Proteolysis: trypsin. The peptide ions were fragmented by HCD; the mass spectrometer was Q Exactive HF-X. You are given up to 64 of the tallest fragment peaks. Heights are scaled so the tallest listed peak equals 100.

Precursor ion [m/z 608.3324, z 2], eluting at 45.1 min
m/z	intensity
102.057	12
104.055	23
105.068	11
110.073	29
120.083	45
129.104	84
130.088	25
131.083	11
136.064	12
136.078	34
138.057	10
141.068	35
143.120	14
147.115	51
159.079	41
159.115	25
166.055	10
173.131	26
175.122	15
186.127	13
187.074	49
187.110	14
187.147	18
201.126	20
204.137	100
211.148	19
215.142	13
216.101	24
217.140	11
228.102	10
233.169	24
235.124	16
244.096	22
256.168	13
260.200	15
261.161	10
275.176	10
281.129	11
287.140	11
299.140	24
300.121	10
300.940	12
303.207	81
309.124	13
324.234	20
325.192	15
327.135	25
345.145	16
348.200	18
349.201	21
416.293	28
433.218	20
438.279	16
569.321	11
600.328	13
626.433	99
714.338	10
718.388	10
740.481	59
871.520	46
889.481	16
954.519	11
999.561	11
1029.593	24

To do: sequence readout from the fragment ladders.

The precursor ion at m/z 608.3324 carries charge 2+, so its neutral mass is 1214.650 Da.

Stepping through the y ions from the C-terminus, beginning from water plus a proton (19.018):
y1 147.115: +128.097 = K
y2 204.137: +57.022 = G
y3 303.207: +99.070 = V
y4 416.293: +113.086 = L/I
y6 626.433: +210.140 = tentatively L/I + P, order unknown
y7 740.481: +114.048 = N
y8 871.520: +131.039 = M
y10 1029.593: +158.073 = tentatively A + S, or G + T, order unknown
Gap between the last y ion and the whole peptide (MH+): 186.06 = tentatively W, or A + D, or E + G, order unknown

b ladder, starting at 1.007 for a proton, read from the N-terminus:
b? 187.074: +186.067 = tentatively W, or A + D, or E + G, order unknown
b? 244.096: +57.022 = G
b? 345.145: +101.049 = T

Putting the steps together: [gap 186.067]GTMN[gap 210.140]LVGK. This is not a full sequence. L stands for leucine or isoleucine, which have the same mass.

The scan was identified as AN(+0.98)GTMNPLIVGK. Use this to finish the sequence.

Gap 186.067 -> AN(+0.98) (186.064)
Gap 210.140 -> PL (210.137)
Total: 1214.633 Da calculated, 1214.650 Da from the precursor.

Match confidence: 98%
Interpreted peaks:
104.055	imm M
129.104	y1-H2O
130.088	y1-NH3
147.115	y1
159.079	a2
186.127	y2-H2O
187.074	b2
187.110	y2-NH3
204.137	y2
211.148	internal PL
216.101	a3
244.096	b3
303.207	y3
324.234	internal PLI
325.192	internal NPL
327.135	b4-H2O
345.145	b4
416.293	y4
438.279	internal NPLI
626.433	y6
740.481	y7
871.520	y8
1029.593	y10